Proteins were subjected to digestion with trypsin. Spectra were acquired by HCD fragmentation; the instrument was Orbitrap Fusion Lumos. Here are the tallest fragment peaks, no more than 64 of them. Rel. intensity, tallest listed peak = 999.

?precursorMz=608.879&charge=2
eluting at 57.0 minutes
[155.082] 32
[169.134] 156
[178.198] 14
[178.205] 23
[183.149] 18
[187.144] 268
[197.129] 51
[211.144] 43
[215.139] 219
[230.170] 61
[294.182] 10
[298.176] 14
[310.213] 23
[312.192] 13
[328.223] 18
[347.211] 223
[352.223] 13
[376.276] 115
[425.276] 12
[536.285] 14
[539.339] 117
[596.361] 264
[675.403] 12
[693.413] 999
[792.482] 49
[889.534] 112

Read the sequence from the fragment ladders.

Given a precursor m/z of 608.879 and a charge of 2+, the neutral mass equals 1215.743 Da.

y ladder (C-terminus first), start = water + proton (19.018):
y1 376.276: +357.258 = K(+229.16)
y2 539.339: +163.063 = Y
y3 596.361: +57.022 = G
y4 693.413: +97.052 = P
y5 792.482: +99.069 = V
y6 889.534: +97.052 = P
What is left from the last y ion to MH+: 327.22 = a gap, left open

b ions read from the N-terminal end; the starting point is a proton (1.007):
b2 215.139: +214.132 = possibly L/I + T
b3 328.223: +113.084 = L/I
b4 425.276: +97.053 = P

Combined: (214.132 Da)LPVPGYK[+229.1629]. These steps give only the mass of each gap. Leu and Ile weigh the same, so both are written L.

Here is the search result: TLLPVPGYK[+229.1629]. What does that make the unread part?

Gap 214.132 -> TL (214.132)
Calculated mass 1215.743 Da; observed 1215.743 Da.

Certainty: 99%
Annotated peaks:
* 376.276 = y1
* 539.339 = y2
* 596.361 = y3
* 693.413 = y4
* 347.211 = y4^2+
* 792.482 = y5
* 889.534 = y6
* 215.139 = b2
* 328.223 = b3
* 425.276 = b4
* 675.403 = y4-H2O
* 197.129 = b2-H2O
* 310.213 = b3-H2O
* 187.144 = a2
* 155.082 = int(PG)
* 183.149 = int(LP-CO)
* 211.144 = int(LP)
* 294.182 = int(PVP)
* 230.170 = whole tag